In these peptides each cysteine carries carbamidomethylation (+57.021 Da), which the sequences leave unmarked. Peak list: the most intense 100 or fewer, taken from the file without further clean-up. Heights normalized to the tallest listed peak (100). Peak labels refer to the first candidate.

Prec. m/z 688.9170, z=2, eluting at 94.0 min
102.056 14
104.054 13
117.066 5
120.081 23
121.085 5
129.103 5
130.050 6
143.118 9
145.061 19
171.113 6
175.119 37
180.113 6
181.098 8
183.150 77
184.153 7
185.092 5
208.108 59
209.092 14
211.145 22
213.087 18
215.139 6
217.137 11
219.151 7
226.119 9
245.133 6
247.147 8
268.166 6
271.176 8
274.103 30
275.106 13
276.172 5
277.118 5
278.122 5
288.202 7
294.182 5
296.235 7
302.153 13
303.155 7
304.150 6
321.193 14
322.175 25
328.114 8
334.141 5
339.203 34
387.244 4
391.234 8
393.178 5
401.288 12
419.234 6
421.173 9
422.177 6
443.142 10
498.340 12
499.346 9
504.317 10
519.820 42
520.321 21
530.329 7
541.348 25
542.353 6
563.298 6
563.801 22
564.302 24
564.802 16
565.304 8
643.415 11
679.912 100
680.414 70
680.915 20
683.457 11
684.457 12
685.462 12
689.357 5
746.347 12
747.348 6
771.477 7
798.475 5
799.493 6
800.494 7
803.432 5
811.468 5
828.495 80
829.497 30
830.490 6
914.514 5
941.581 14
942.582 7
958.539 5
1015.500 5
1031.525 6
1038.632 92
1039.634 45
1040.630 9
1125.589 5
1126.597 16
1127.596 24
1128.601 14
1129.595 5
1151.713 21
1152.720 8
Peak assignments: 102.056 -> Imm-E, 143.118 -> int. IG-CO, 171.113 -> int. IG, 175.119 -> y1, 183.150 -> int. PI-CO, 184.153 -> int. PI-CO iso1, 208.108 -> b2-H2O, 209.092 -> b2-NH3, 211.145 -> int. PI, 226.119 -> b2, 268.166 -> int. PIG, 271.176 -> y2-NH3, 288.202 -> y2, 321.193 -> b3-H2O, 322.175 -> b3-NH3, 339.203 -> b3, 401.288 -> y3, 419.234 -> b4-NH3, 519.820 -> y9^2+, 520.321 -> y9^2+ iso1, 530.329 -> y4, 643.415 -> y5, 679.912 -> precursor-H2O^2+, 680.414 -> precursor-H2O^2+ iso1, 680.915 -> precursor-H2O^2+ iso2, 771.477 -> y6, 811.468 -> y7-NH3, 828.495 -> y7, 829.497 -> y7 iso1, 941.581 -> y8, 942.582 -> y8 iso1, 958.539 -> b9-H2O, 1038.632 -> y9, 1039.634 -> y9 iso1, 1040.630 -> y9 iso2, 1151.713 -> y10, 1152.720 -> y10 iso1
Possible peptides:
* QPIPIGQLELIR | 0.99
Mods: none | Elemental formula: C63H109N17O17 | Calculated mass: 1375.8187 Da | Error: +0.5 ppm | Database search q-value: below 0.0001

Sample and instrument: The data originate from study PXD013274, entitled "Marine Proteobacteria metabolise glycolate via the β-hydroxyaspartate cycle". The sample derives from Paracoccus denitrificans PD1222. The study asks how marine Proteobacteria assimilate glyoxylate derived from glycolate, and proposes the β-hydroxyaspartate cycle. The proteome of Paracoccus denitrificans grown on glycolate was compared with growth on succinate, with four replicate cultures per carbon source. Sample conditions: strain: PD1222; material: cells; time: mid-exponential phase; extract: SDS lysate, tryptic peptides (SP3). Enzymatic digestion was performed using trypsin. Spectrometer: Q Exactive.